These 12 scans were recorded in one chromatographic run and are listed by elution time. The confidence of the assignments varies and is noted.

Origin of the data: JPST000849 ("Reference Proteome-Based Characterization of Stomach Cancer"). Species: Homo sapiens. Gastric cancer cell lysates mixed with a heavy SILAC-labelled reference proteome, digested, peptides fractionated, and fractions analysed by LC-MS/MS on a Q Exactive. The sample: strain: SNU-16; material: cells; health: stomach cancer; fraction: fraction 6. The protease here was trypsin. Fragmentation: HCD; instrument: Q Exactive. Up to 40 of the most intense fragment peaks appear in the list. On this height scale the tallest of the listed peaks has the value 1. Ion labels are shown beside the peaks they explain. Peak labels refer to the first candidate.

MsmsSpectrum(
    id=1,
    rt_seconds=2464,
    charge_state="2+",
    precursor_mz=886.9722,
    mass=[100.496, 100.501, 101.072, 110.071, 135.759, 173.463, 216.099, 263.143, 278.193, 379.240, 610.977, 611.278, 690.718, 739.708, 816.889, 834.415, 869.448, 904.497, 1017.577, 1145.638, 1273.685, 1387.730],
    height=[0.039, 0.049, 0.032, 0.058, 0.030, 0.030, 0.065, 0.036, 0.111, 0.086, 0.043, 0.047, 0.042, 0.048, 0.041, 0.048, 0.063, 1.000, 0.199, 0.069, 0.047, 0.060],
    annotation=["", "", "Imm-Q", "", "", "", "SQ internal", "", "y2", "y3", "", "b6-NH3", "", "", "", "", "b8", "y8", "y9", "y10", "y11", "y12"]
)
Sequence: GLSQNQQIPQNSVTPR(+6.02)
Probability: 0.90
Bonds covered: 7 of 15

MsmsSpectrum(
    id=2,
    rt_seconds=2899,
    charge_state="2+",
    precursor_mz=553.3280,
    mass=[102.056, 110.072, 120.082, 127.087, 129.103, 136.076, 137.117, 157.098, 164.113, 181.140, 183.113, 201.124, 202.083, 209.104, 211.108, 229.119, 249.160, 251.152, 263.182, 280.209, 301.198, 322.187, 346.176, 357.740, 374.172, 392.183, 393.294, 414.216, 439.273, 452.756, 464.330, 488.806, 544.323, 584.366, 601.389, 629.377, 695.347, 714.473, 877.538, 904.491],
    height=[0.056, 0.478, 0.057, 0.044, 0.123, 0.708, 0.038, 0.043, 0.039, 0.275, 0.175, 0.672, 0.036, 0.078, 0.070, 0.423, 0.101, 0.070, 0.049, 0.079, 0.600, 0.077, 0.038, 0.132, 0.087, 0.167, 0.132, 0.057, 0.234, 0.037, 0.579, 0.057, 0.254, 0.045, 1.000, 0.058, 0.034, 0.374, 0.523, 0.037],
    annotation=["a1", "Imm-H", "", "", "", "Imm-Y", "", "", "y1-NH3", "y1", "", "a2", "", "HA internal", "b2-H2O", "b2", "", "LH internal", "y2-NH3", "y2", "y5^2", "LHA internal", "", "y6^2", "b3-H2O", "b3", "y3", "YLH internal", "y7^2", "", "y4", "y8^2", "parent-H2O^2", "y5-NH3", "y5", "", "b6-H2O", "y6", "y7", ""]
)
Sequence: EVYLHAIVR(+6.02)
Probability: 0.99
Bonds covered: 8 of 8

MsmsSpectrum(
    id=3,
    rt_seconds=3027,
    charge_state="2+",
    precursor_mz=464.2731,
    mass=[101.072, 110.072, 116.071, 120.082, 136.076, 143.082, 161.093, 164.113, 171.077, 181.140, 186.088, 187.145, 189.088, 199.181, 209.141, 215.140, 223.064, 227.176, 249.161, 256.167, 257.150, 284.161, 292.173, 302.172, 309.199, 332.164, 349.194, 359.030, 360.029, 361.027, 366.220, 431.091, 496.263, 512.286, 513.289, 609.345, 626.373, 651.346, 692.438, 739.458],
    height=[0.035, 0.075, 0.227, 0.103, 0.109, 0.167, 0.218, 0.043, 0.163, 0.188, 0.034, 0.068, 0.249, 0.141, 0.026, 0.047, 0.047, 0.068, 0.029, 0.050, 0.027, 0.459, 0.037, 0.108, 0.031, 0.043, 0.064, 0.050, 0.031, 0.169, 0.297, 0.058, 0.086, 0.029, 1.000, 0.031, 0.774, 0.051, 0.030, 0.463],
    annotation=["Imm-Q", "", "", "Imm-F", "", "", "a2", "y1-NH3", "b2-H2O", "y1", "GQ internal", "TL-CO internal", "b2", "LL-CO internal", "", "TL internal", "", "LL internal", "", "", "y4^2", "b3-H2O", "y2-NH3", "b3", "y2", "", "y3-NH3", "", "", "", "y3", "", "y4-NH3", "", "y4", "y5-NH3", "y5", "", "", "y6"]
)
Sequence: STLLFGQR(+6.02)
Probability: 0.99
Bonds covered: 6 of 7

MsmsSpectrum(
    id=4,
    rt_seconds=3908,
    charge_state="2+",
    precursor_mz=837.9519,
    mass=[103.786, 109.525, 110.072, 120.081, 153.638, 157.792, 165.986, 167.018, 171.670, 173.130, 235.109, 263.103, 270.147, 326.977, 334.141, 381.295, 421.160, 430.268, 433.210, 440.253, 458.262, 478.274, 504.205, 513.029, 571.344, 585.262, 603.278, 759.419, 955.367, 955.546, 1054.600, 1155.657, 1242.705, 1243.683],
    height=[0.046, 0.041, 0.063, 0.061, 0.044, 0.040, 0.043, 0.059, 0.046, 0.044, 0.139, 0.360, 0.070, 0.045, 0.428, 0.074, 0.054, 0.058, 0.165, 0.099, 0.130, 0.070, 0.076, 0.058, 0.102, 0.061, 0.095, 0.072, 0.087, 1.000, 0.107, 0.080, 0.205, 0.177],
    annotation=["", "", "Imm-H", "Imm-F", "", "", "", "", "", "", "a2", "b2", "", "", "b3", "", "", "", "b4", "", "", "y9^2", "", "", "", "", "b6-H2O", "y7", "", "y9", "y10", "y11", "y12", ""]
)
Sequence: DFAVSTVPVSGPSHLR(+6.02)
Probability: 0.90
Bonds covered: 7 of 15

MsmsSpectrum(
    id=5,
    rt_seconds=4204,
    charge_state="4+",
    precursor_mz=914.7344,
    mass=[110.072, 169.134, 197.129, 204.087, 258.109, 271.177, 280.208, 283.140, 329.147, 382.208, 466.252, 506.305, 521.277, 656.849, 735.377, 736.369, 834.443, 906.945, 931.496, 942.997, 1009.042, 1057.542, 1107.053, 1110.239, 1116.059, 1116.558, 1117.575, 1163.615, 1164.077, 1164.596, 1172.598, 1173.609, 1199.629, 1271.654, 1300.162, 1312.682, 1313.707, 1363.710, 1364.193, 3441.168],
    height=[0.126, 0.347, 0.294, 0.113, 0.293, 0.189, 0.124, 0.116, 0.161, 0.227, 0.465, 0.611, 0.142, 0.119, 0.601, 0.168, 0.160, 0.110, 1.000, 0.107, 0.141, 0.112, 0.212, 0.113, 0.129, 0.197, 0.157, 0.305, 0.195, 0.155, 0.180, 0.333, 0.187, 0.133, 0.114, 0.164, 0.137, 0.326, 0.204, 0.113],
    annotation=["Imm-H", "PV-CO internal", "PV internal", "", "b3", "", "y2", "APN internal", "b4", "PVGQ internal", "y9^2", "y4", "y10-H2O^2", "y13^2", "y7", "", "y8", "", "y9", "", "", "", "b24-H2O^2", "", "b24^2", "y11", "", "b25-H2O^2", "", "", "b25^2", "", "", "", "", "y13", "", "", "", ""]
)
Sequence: EGAAPGAAR(+6.02)PTAPNAQTPSHLGATLPVGQPVGGDPEVR(+6.02)
Probability: 0.90
Bonds covered: 10 of 37

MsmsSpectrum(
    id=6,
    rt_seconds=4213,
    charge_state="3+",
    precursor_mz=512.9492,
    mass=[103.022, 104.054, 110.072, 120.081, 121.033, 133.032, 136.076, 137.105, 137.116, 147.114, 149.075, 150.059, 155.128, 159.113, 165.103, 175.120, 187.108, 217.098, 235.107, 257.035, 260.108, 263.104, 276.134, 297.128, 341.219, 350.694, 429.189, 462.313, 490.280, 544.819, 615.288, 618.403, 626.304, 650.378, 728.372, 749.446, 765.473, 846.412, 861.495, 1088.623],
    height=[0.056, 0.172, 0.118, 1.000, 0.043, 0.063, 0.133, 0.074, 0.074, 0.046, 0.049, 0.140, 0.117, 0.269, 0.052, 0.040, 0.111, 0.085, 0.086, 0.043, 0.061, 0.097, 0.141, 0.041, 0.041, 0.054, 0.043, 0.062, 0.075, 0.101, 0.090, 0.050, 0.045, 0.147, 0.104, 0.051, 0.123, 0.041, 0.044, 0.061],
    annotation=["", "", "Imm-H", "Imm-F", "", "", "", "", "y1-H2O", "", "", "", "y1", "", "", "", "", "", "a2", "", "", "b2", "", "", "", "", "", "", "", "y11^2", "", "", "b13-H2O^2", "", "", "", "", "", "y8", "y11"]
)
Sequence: FDSVGGLSNHIAALK(+8.01)
Probability: 0.35

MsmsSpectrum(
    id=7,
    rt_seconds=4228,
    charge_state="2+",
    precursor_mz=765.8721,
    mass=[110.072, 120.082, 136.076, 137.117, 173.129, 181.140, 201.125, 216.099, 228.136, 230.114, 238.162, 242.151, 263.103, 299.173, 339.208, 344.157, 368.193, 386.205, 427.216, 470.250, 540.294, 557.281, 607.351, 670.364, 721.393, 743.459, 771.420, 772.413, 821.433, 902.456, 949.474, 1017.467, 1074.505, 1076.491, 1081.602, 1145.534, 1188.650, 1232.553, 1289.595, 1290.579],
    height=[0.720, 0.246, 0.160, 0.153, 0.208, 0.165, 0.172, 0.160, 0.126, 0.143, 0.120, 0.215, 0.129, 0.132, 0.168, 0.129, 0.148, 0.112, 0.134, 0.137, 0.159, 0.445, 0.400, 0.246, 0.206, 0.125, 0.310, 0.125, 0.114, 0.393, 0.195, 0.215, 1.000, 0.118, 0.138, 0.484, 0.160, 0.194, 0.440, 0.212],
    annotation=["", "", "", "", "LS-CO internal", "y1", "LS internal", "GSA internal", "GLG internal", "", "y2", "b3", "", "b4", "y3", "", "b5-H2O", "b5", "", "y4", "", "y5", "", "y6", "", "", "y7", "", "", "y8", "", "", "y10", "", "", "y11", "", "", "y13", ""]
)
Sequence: AGLGSAGDMTLSMTGR(+6.02)
Probability: 0.99
Bonds covered: 12 of 15

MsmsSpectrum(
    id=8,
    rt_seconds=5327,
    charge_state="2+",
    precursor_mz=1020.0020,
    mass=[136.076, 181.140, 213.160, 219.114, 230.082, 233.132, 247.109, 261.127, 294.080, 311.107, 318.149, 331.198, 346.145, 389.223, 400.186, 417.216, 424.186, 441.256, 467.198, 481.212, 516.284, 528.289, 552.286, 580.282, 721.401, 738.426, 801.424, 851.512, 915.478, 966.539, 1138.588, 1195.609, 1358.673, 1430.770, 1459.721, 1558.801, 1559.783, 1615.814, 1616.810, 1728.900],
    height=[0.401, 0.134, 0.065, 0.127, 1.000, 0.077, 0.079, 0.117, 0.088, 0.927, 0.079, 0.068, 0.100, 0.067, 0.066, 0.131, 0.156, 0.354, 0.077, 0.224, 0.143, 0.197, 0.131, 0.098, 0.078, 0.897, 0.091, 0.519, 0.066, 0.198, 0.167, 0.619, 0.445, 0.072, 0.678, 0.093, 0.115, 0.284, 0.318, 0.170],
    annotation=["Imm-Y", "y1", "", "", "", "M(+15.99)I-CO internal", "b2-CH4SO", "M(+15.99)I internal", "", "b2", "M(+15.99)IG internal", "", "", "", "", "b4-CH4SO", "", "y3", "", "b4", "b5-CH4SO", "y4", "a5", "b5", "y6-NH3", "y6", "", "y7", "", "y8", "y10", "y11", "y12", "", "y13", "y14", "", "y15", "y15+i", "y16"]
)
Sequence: YM(+15.99)IGVTYGGDDIPLSPYR(+6.02)
Probability: 0.99
Bonds covered: 13 of 17

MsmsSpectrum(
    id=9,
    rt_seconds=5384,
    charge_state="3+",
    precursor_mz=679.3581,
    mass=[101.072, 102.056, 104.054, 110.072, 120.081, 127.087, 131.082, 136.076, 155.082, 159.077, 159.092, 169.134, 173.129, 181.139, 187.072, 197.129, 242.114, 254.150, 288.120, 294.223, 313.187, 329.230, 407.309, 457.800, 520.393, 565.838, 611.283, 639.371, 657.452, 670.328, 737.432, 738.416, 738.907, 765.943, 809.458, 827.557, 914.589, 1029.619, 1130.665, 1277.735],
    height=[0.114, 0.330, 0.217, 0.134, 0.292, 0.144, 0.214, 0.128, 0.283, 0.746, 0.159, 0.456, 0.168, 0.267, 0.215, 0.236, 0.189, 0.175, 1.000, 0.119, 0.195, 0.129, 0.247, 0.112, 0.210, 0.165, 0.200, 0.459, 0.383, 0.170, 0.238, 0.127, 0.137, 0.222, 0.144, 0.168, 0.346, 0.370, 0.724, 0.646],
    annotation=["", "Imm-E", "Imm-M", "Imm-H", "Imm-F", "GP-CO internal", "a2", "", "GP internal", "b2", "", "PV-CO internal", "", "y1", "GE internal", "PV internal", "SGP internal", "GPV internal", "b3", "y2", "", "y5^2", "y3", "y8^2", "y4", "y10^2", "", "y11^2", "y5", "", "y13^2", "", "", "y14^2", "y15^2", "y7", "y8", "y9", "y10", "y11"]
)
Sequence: TGEMSGPVFTDSGIHIILR(+6.02)
Probability: 0.99
Bonds covered: 15 of 18

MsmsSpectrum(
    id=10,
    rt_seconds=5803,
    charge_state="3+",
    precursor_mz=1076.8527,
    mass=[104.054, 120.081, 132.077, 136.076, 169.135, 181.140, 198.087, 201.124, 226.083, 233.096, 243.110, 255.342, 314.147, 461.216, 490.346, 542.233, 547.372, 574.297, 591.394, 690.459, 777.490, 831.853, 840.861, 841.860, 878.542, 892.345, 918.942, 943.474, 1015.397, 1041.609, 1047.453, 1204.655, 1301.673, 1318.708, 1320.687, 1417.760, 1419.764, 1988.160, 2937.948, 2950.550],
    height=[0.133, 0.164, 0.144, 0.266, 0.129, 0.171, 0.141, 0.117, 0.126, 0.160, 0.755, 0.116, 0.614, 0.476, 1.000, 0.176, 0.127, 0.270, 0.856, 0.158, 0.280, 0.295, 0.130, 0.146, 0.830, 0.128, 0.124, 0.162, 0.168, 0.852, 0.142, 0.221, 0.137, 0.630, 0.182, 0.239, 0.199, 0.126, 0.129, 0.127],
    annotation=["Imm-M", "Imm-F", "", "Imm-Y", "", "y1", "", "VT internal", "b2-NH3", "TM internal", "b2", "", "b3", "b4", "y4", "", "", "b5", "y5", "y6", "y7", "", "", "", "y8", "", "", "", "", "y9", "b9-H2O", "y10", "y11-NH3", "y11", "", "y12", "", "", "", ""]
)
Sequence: NQAFIEM(+15.99)NTEEAANTMVNYYTSVTPVLR(+6.02)
Probability: 0.95
Bonds covered: 14 of 27

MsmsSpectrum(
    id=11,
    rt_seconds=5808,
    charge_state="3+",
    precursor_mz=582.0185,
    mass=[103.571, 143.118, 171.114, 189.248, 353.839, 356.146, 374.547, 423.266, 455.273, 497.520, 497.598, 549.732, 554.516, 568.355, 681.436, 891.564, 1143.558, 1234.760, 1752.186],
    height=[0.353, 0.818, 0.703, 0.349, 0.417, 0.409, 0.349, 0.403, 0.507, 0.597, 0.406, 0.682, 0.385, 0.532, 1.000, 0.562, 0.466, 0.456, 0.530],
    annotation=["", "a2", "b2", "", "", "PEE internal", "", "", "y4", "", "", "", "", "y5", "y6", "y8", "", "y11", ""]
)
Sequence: GLLPEELTPLILATQK(+8.01)
Probability: 0.90
Bonds covered: 6 of 15

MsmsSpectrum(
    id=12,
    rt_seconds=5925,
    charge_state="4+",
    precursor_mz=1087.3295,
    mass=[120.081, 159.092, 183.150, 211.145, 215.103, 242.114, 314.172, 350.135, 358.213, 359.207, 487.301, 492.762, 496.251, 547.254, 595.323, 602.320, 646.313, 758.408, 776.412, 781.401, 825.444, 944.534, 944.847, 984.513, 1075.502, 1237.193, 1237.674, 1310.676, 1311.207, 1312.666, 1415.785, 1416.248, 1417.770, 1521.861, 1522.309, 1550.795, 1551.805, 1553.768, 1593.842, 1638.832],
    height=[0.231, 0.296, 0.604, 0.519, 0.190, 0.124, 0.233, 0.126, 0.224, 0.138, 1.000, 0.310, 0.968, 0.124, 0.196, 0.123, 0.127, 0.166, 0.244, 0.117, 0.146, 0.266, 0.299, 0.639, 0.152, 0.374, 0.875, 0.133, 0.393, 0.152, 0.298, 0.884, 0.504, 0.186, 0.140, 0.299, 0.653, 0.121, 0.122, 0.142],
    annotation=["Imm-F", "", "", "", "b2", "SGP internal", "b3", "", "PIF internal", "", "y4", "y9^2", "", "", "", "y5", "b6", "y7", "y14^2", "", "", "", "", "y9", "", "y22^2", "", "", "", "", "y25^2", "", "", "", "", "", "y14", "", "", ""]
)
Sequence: VDVFNANSNLSSGPLPIFPLEQLVNKPVEELPEGVDPSRK as its M+1 isotope
Probability: 0.75
Close rivals: VDVFNANSNLSSGPLPIFPLEQLVN(+0.98)KPVEELPEGVDPSRK (prob. 0.05); VDVFNANSNLSSGPLPIFPLEQ(+0.98)LVNKPVEELPEGVDPSRK (prob. 0.05)